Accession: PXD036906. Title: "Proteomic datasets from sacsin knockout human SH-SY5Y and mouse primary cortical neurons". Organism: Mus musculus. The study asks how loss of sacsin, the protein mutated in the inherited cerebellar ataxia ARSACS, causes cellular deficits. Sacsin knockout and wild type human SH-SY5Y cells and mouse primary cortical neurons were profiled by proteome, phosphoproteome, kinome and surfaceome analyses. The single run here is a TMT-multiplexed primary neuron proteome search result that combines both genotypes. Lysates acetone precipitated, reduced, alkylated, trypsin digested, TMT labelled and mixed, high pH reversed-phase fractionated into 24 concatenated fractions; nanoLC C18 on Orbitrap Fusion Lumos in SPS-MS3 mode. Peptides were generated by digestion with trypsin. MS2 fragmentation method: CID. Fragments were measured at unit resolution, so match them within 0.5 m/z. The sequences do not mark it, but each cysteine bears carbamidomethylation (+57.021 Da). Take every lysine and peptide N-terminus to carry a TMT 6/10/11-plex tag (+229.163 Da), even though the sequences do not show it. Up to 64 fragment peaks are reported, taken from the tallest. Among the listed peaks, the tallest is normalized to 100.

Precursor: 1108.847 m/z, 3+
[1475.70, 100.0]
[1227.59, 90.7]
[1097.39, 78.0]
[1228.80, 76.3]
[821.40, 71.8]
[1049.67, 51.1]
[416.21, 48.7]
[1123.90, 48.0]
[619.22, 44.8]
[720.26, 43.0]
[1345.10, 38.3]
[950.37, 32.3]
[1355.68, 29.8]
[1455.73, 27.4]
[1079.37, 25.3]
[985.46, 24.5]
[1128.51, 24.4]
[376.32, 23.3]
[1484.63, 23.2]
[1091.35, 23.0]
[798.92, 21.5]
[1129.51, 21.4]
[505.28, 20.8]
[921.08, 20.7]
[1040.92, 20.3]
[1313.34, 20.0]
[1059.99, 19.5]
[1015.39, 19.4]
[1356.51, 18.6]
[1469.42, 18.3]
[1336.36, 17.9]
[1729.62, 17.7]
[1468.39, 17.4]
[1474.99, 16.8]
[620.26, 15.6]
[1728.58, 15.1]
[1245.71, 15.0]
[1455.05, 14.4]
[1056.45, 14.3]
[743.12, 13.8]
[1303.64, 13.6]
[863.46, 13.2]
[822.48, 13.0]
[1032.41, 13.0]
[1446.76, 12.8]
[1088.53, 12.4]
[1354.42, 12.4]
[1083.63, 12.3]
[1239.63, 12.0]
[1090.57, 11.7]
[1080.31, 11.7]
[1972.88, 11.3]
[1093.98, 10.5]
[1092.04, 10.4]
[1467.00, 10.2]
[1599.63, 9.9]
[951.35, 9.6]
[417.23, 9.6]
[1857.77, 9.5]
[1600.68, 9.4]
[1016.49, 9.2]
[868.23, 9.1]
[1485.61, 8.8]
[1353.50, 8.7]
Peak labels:
y1 376.32
b1 416.21
b1 iso1 417.23
y2 505.28
y3 619.22
y3 iso1 620.26
y4 720.26
y11^2 798.92
y5 821.40
y5 iso1 822.48
y12^2 863.46
b5 868.23
y13^2 921.08
y6 950.37
y6 iso1 951.35
y14^2 985.46
b6 1015.39
b6 iso1 1016.49
y15^2 1049.67
y7 1079.37
y7 iso1 1080.31
b16^2 1123.90
b7 1128.51
b7 iso1 1129.51
b8 1227.59
y8 1239.63
y9 or b20^2 1353.50
b9 1355.68
b9 iso1 1356.51
y22^2 1455.05
b22^2 1474.99
b10 1484.63
b10 iso1 1485.61
b11 1599.63
b11 iso1 1600.68
Call: WPPEEFLVQEDEQDNCEETTNEK [99%]
Modifications: only the fixed ones
Molecular formula: C137[13C]8H216N32[15N]2O53S
Theoretical neutral mass: 3323.5182 Da
Intensity explained: 57%
Bonds covered: 17 of 22
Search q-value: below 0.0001
Protein: Protein LBH (Lbh, Q9CX60)
Taxon: Mus musculus
Neutral mass: 3323.519 Da
Order not fixed by the main ion series: P2-E5, Q13-N15